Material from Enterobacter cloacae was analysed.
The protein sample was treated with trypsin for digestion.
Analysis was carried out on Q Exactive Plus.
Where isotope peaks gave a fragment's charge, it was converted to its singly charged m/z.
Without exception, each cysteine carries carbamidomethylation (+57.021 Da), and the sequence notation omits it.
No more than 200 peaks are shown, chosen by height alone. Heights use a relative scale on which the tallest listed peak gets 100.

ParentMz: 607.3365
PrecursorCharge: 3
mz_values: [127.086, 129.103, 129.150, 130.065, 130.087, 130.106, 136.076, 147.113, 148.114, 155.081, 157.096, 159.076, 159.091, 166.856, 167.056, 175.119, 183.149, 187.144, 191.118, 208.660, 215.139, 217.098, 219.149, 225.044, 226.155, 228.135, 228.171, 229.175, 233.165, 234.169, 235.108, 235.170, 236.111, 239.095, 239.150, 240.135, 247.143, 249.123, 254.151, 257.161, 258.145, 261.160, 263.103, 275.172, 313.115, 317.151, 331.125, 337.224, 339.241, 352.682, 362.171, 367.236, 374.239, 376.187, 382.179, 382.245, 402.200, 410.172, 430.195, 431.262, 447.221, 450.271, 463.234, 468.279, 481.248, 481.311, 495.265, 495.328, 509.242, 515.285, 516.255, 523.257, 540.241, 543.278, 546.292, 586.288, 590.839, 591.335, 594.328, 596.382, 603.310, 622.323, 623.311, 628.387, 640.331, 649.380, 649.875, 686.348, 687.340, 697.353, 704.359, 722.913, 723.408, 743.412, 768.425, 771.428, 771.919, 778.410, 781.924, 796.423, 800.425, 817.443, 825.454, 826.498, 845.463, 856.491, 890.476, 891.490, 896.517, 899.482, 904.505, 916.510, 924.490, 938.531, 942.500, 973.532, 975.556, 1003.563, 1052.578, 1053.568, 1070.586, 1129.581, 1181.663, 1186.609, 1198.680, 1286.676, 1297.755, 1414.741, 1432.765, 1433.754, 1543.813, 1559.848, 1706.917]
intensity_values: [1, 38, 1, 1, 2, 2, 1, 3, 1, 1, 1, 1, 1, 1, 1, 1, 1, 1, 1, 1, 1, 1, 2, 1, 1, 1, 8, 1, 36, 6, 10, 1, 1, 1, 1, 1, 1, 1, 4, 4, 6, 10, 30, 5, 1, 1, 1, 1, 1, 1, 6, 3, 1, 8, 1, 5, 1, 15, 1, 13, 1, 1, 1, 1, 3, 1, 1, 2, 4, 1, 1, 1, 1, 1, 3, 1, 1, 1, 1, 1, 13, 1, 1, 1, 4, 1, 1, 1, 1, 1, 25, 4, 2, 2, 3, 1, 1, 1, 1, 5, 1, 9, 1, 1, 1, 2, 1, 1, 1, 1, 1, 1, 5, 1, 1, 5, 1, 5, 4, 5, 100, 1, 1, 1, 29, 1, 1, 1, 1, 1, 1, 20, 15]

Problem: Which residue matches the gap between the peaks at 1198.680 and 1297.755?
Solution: It works out to 99.075, which fits valine (V) (residue mass 99.068).

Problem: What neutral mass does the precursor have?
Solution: 1818.988 Da = 3 × (m/z − 1.00728).

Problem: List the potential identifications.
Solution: IFDFVKPGVITGDGVQK
Conf.: 0.99
Next best: nothing close

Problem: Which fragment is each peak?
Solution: 127.086 = int. PG-28, 129.103 = y1-18, 130.087 = y1-17, 147.113 = y1, 148.114 = y1 M+1, 155.081 = int. PG, 157.096 = int. GV, 159.076 = int. TG, 187.144 = int. IT-28, 215.139 = int. IT, 219.149 = int. FV-28, 226.155 = int. KP, 228.135 = int. VQ, 228.171 = int. VK, 229.175 = int. VK M+1, 233.165 = a2, 234.169 = a2 M+1, 235.108 = int. FD-28, 235.170 = a2 M+2, 236.111 = int. FD-28 M+1, 247.143 = int. FV, 254.151 = int. PGV, 257.161 = y2-18, 258.145 = y2-17, 261.160 = b2, 263.103 = int. FD, 275.172 = y2, 331.125 = int. TGDG, 352.682 = y7(2+), 362.171 = int. DFV, 367.236 = int. PGVI, 374.239 = y3, 376.187 = b3, 382.245 = int. VKPG, 410.172 = int. FDF, 431.262 = y4, 468.279 = int. PGVIT, 495.265 = a4, 509.242 = int. FDFV, 523.257 = b4, 546.292 = y5, 586.288 = y6-17, 590.839 = y12-18(2+), 591.335 = y12-17(2+), 594.328 = a5, 603.310 = y6, 622.323 = b5, 649.380 = y13(2+), 649.875 = y13(2+) M+1, 686.348 = y7-18, 687.340 = y7-18 M+1, 704.359 = y7, 722.913 = y14(2+), 723.408 = y14(2+) M+1, 771.428 = y15-18(2+), 771.919 = y15-17(2+), 817.443 = y8, 899.482 = y9-17, 916.510 = y9, 973.532 = y10, 975.556 = a9, 1003.563 = b9, 1052.578 = y11-18, 1053.568 = y11-17, 1070.586 = y11, 1181.663 = y12-17, 1198.680 = y12, 1297.755 = y13, 1559.848 = y15, 1706.917 = y16

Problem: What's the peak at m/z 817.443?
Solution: Assignment for m/z 817.443: y8, i.e. the last 8 residues (ITGDGVQK), charge 1+.